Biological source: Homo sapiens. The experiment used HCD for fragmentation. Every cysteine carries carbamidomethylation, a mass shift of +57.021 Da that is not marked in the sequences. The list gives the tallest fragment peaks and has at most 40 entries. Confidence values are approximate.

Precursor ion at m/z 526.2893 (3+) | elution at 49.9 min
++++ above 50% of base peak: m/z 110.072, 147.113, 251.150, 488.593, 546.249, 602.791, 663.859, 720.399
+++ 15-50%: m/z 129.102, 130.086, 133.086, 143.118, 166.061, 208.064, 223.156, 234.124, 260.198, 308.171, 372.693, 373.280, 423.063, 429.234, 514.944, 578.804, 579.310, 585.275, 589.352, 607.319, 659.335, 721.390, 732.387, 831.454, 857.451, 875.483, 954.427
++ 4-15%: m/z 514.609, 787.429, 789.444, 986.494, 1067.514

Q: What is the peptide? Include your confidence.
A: LHGLGLEHMTDLLK
Posterior probability: 99%
Other contenders: none in contention

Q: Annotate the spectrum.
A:
- 110.07: Imm-H
- 129.10: y1-H2O
- 130.09: y1-NH3
- 147.11: y1
- 223.16: a2
- 251.15: b2
- 260.20: y2
- 308.17: b3
- 373.28: y3
- 429.23: b8^2
- 488.59: y13^3
- 578.80: y10^2
- 579.31: y10^2+i
- 589.35: y5
- 602.79: b11^2
- 659.34: b12^2
- 663.86: y12^2
- 720.40: b7
- 732.39: y13^2
- 986.49: y8